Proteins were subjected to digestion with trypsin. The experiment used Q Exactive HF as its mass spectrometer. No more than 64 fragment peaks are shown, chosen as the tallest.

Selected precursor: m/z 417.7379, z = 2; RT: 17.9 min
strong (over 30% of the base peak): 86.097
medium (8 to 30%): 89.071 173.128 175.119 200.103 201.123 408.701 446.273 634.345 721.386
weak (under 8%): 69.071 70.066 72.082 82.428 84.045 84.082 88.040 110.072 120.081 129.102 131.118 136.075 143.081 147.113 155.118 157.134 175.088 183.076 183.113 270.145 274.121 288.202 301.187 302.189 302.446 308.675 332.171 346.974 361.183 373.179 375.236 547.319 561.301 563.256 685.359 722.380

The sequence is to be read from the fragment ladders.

The neutral mass of the precursor (m/z 417.7379, 2+) is 833.461 Da.

y series, read from the C-terminus, starting from water plus a proton (19.018):
y1 175.119: +156.101 = R
y2 288.202: +113.083 = L/I
y3 375.236: +87.034 = S
y4 446.273: +71.037 = A
y5 547.319: +101.046 = T
y6 634.345: +87.026 = S
y7 721.386: +87.041 = S
Mass difference, last y ion to MH+: 113.08 = L/I

With a calculated mass of 833.461 Da, ISSTASLR is the matched peptide. Telling L from I takes more than these masses.

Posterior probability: 99%
Ion assignments:
86.097  L/I immonium
173.128  a2
175.119  y1
183.113  b2-H2O
201.123  b2
270.145  b3-H2O
288.202  y2
308.675  y6-H2O²⁺
375.236  y3
446.273  y4
547.319  y5
634.345  y6
721.386  y7